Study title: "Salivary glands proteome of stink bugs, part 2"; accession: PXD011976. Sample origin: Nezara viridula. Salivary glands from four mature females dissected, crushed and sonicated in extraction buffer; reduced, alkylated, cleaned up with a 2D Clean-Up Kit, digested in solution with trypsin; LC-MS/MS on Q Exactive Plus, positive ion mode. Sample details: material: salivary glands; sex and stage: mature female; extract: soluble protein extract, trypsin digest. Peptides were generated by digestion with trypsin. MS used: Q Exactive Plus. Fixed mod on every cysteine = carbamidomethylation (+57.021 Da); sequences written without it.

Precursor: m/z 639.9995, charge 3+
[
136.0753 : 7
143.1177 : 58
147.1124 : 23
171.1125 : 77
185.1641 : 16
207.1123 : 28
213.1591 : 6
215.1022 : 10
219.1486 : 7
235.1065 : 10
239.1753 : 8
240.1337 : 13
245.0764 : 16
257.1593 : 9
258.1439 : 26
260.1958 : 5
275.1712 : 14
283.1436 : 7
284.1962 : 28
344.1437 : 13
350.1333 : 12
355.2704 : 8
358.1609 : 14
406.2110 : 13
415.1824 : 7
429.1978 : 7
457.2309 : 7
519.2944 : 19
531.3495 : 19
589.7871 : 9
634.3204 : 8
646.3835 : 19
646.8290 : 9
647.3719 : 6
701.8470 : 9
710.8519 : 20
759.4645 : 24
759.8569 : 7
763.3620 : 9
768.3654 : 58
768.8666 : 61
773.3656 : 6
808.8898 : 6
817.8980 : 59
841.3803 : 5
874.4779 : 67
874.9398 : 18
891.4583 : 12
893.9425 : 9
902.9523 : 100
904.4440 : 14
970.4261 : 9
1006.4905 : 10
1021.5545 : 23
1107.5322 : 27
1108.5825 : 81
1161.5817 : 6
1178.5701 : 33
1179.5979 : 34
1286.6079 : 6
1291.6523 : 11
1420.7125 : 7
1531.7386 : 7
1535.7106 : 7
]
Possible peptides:
1. IGLVDELATDKEDLMQK, probability 99%
Modifications: none; Elemental formula: C82H140N20O30S; Monoisotopic mass: 1916.9765 Da; Mass error: +0.1 ppm; Share of listed intensity explained: 63%; Cleavages seen: 16 of 16; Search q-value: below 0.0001; Precursor neutral mass: 1916.977 Da; Stretches of unproven order: none
Identified fragments: a2 at 143.1177, y1 at 147.1124, b2 at 171.1125, LV-CO internal at 185.1641, LV internal at 213.1591, VD internal at 215.1022, DE internal at 245.0764, y2-H2O at 257.1593, y2-NH3 at 258.1439, y2 at 275.1712, b3 at 284.1962, VDE internal at 344.1437, DEL internal at 358.1609, y3 at 406.2110, DELA internal at 429.1978, LVDE internal at 457.2309, y4 at 519.2944, y10++ at 589.7871, y5 at 634.3204, y12-H2O++ at 701.8470, y12++ at 710.8519, y13-NH3++ at 759.8569, y6 at 763.3620, y13++ at 768.3654, y13++ isotope at 768.8666, y14-H2O++ at 808.8898, y14++ at 817.8980, y7 at 891.4583, y16-H2O++ at 893.9425, y16++ at 902.9523, y8 at 1006.4905, y9 at 1107.5322, y10 at 1178.5701, y11 at 1291.6523, y13 at 1535.7106
Apparently also in the isolation window: VASFDLDGTLIK [z=2] - y2 at 260.1958, y5 at 531.3495, y7 at 759.4645, y9 at 1021.5545, y10 at 1108.5825